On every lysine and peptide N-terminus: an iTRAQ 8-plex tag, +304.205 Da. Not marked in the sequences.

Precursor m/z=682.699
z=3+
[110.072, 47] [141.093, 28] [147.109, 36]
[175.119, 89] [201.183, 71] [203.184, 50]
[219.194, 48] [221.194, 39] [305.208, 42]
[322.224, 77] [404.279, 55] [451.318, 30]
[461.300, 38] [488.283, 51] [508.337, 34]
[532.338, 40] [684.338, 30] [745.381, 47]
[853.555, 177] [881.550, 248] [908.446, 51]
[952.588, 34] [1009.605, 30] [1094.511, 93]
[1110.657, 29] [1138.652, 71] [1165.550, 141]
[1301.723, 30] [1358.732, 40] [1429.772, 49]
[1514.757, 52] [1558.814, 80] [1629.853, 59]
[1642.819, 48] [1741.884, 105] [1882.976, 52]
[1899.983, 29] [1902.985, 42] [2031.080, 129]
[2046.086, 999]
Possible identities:
#1 VPTLERHYEELQAR as its M+1 isotope (75%)
Fragment ions: 110.07 (imm H), 175.12 (y1), 404.28 (b1), 745.38 (y6), 908.45 (y7), 1429.77 (b9), 1558.81 (b10)

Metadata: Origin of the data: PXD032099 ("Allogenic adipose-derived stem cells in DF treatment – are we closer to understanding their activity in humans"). The specimen is from Homo sapiens. Recorded for this sample: material: wound scraping; clinical group: neuropathic diabetic foot ulcer. Proteins were subjected to digestion with trypsin. Run on Q Exactive. Processing: isotope clusters collapsed and converted to charge 1; other peaks left as measured.